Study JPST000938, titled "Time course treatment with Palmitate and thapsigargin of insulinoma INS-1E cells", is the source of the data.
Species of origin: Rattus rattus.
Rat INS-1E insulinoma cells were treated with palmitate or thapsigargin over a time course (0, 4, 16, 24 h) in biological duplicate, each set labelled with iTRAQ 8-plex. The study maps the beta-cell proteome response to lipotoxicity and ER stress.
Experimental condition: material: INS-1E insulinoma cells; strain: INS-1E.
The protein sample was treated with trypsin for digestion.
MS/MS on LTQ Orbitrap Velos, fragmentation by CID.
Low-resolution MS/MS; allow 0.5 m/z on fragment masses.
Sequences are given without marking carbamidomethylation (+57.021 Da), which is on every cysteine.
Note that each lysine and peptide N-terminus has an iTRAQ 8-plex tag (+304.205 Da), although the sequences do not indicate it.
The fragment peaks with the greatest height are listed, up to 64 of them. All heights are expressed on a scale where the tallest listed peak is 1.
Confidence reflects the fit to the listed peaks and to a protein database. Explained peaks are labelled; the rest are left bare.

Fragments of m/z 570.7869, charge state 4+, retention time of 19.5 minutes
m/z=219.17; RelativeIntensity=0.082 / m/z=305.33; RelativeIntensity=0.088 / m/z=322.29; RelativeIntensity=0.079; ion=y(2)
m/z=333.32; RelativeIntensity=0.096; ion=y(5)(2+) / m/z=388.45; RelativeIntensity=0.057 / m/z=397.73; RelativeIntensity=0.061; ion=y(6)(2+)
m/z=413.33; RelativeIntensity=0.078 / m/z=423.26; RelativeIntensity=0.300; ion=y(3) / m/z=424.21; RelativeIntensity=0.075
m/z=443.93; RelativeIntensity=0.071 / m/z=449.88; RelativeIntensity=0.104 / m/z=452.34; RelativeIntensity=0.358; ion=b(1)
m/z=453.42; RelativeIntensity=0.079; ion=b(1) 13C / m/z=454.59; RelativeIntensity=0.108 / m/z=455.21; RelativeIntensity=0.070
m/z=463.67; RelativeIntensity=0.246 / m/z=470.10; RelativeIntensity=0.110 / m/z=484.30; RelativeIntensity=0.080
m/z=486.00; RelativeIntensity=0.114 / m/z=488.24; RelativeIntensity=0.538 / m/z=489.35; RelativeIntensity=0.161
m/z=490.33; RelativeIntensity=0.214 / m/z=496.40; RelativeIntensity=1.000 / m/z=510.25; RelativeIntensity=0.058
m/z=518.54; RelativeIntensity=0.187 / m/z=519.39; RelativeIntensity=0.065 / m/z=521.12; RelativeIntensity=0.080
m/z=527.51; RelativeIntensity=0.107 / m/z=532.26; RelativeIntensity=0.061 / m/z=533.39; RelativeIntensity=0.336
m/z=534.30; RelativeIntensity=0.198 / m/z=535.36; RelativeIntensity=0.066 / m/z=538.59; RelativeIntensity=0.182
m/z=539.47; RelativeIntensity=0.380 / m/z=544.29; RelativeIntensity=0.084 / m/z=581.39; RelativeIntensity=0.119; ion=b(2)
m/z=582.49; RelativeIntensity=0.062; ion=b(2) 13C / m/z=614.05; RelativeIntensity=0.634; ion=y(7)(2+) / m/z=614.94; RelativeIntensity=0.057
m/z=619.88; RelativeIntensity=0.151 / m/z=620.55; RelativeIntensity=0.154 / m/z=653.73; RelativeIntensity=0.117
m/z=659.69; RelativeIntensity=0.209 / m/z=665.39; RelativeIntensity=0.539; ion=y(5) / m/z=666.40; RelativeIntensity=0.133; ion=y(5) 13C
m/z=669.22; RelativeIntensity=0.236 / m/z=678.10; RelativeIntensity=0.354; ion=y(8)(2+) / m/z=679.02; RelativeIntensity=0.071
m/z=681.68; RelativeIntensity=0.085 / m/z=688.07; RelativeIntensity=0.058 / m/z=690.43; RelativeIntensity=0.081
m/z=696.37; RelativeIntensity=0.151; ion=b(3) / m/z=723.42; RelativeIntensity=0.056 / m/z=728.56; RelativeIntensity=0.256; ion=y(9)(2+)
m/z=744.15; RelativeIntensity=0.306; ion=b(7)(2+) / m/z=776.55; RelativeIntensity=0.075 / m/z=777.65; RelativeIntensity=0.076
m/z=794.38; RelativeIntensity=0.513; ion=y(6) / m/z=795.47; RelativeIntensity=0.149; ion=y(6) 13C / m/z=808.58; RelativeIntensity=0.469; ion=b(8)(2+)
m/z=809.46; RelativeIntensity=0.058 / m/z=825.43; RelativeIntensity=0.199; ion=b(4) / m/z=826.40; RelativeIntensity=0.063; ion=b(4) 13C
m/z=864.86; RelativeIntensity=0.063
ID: M[Oxidation]EDETQKELETM[Oxidation]R - very strong
Modifications: oxidation on M1 and oxidation on M12 | Monoisotopic mass: 2279.1235 Da | Precursor error: -2.2 ppm | Matched intensity: 43% | Cleavages seen: 10 of 12 | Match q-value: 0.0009 | Protein match: Phosphatidylinositol transfer protein beta isoform (Pitpnb, P53812) | Precursor neutral mass: 2279.118 Da